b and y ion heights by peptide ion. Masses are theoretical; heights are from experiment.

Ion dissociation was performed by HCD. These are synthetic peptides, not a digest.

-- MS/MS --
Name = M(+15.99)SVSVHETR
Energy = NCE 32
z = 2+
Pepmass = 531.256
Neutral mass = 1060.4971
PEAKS
175.119|16.3 <y1>,
235.075|31.6 <b2>,
271.638|11.2 <y4++>,
276.167|31.0 <y2>,
321.172|5.8 <y5++>,
334.143|23.3 <b3>,
364.688|15.9 <y6++>,
405.209|17.6 <y3>,
414.222|13.9 <y7++>,
421.175|3.3 <b4>,
457.738|6.4 <y8++>,
542.268|50.4 <y4>,
641.337|24.7 <y5>,
657.302|5.7 <b6>,
728.369|100.0 <y6>,
786.345|3.1 <b7>,
827.437|33.7 <y7>,
914.469|19.6 <y8>

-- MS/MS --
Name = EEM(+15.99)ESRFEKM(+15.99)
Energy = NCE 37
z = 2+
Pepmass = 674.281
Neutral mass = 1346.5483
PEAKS
166.053|100.0 <y1>,
259.092|27.2 <b2>,
294.148|37.6 <y2>,
406.128|7.6 <b3>,
407.200|4.5 <y6++>,
423.191|5.1 <y3>,
545.239|6.6 <y8++>,
570.259|5.9 <y4>,
591.758|5.7 <b9++>,
726.360|5.8 <y5>,
778.304|3.9 <b6>,
813.392|28.3 <y6>,
942.435|31.4 <y7>,
1054.415|19.7 <b8>,
1089.470|6.7 <y8>,
1182.510|8.9 <b9>

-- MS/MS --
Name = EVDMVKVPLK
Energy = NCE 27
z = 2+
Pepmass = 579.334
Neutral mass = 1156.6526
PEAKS
147.113|58.5 <y1>,
229.118|32.0 <b2>,
260.197|9.8 <y2>,
344.145|34.7 <b3>,
357.250|89.3 <y3>,
401.212|2.7 <b7++>,
407.765|14.5 <y7++>,
449.739|2.9 <b8++>,
456.318|30.2 <y4>,
465.278|74.1 <y8++>,
475.186|20.8 <b4>,
514.812|25.4 <y9++>,
574.254|14.6 <b5>,
584.413|63.5 <y5>,
683.481|51.0 <y6>,
702.349|5.5 <b6>,
801.417|34.7 <b7>,
814.522|30.7 <y7>,
898.470|3.6 <b8>,
929.549|100.0 <y8>,
1011.554|19.4 <b9>

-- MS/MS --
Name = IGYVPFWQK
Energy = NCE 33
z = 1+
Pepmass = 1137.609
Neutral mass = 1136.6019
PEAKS
147.113|1.3 <y1>,
171.113|1.1 <b2>,
275.171|7.8 <y2>,
334.176|18.7 <b3>,
433.245|3.8 <b4>,
461.251|29.7 <y3>,
530.297|2.3 <b5>,
608.319|7.0 <y4>,
677.366|1.9 <b6>,
705.372|100.0 <y5>,
804.440|6.2 <y6>,
863.445|3.1 <b7>,
967.504|1.4 <y7>,
991.504|2.4 <b8>,
1024.525|2.1 <y8>

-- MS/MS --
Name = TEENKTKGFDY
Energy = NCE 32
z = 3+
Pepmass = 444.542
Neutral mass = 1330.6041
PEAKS
182.081|100.0 <y1>,
231.098|65.6 <b2>,
297.108|33.1 <y2>,
360.140|7.6 <b3>,
444.725|12.8 <b8++>,
486.743|9.8 <y8++>,
518.259|2.4 <b9++>,
551.264|4.0 <y9++>,
575.772|12.3 <b10++>,
602.278|3.4 <b5>,
615.786|9.6 <y10++>,
629.293|14.2 <y5>,
703.326|3.8 <b6>,
730.341|23.3 <y6>,
858.436|8.2 <y7>,
888.442|4.4 <b8>,
972.479|3.9 <y8>

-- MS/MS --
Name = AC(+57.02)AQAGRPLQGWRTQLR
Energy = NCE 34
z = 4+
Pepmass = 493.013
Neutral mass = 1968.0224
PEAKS
175.119|6.1 <y1>,
232.075|8.2 <b2>,
288.203|0.6 <y2>,
303.112|1.1 <b3>,
416.262|0.3 <y3>,
418.907|0.5 <y10+++>,
458.759|0.9 <y7++>,
470.941|0.6 <y11+++>,
489.948|6.1 <y12+++>,
513.627|13.5 <y13+++>,
517.309|2.1 <y4>,
522.789|1.1 <y8++>,
556.313|25.7 <y14+++>,
579.331|1.5 <y9++>,
579.992|100.0 <y15+++>,
627.857|8.3 <y10++>,
633.336|31.2 <y16+++>,
769.937|0.8 <y13++>,
777.391|0.4 <b14++>

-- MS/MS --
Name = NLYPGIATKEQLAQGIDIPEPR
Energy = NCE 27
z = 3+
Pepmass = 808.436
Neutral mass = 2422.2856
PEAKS
175.119|6.8 <y1>,
228.134|46.5 <b2>,
272.172|23.8 <y2>,
391.198|65.2 <b3>,
498.267|39.7 <y4>,
611.351|39.2 <y5>,
726.378|23.9 <y6>,
733.386|7.2 <y13++>,
839.462|7.7 <y7>,
847.957|6.4 <y15++>,
883.476|11.5 <y16++>,
896.484|32.8 <y8>,
940.018|4.0 <y17++>,
968.529|4.7 <y18++>,
1017.055|100.0 <y19++>,
1024.542|15.0 <y9>,
1095.579|20.2 <y10>,
1098.587|13.7 <y20++>,
1208.663|7.1 <y11>,
1336.722|7.7 <y12>,
1465.765|4.6 <y13>,
1593.859|5.0 <y14>

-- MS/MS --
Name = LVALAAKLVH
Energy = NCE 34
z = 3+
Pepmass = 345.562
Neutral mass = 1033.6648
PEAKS
156.077|100.0 <y1>,
213.160|11.8 <b2>,
248.666|3.9 <y4++>,
255.145|40.1 <y2>,
284.197|12.8 <b3>,
319.703|27.1 <y6++>,
368.229|21.3 <y3>,
376.245|18.1 <y7++>,
397.281|0.7 <b4>,
411.763|6.3 <y8++>,
461.298|0.7 <y9++>,
468.318|0.4 <b5>,
496.324|15.3 <y4>,
567.361|18.7 <y5>,
638.398|28.4 <y6>,
667.450|4.6 <b7>,
751.482|4.3 <y7>,
822.520|2.1 <y8>

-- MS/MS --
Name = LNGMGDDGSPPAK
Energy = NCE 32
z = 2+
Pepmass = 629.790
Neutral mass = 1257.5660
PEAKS
147.113|11.9 <y1>,
218.150|7.0 <y2>,
228.134|26.6 <b2>,
285.156|36.5 <b3>,
315.203|18.2 <y3>,
412.255|100.0 <y4>,
556.309|16.7 <y6>,
671.336|19.4 <y7>,
786.363|13.9 <y8>,
843.384|73.6 <y9>,
974.425|13.9 <y10>,
1031.446|40.4 <y11>,
1041.431|4.6 <b11>,
1145.489|7.8 <y12>

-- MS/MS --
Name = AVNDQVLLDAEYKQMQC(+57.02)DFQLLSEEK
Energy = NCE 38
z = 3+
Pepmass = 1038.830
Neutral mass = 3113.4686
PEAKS
147.113|20.0 <y1>,
171.113|54.9 <b2>,
276.155|37.8 <y2>,
285.156|24.5 <b3>,
400.183|34.2 <b4>,
405.198|11.7 <y3>,
492.230|100.0 <y4>,
497.266|2.4 <y8++>,
528.241|22.4 <b5>,
605.314|51.8 <y5>,
627.310|11.3 <b6>,
718.398|32.5 <y6>,
846.457|9.3 <y7>,
892.421|3.8 <y14++>,
973.953|3.6 <y15++>,
993.525|17.4 <y8>,
1108.552|9.9 <y9>,
1268.583|14.9 <y10>,
1396.641|7.1 <y11>,
1527.682|11.5 <y12>,
1655.740|4.3 <y13>,
1783.835|4.0 <y14>

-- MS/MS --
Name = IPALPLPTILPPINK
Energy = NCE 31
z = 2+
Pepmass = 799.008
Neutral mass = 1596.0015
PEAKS
147.113|2.6 <y1>,
211.144|22.1 <b2>,
261.156|9.0 <y2>,
282.181|92.0 <b3>,
395.265|25.4 <b4>,
471.293|6.7 <y4>,
492.318|10.3 <b5>,
496.811|15.9 <y9++>,
553.353|1.5 <y10++>,
568.345|100.0 <y5>,
601.879|3.9 <y11++>,
605.402|8.5 <b6>,
658.421|5.8 <y12++>,
681.429|14.6 <y6>,
702.455|0.6 <b7>,
742.466|7.8 <y14++>,
794.513|3.1 <y7>,
803.503|3.6 <b8>,
895.561|1.9 <y8>,
916.587|9.8 <b9>,
992.614|40.5 <y9>,
1029.671|9.4 <b10>,
1105.698|4.8 <y10>,
1202.751|85.6 <y11>,
1223.776|0.6 <b12>,
1315.835|3.5 <y12>,
1386.872|6.5 <y13>,
1483.925|1.4 <y14>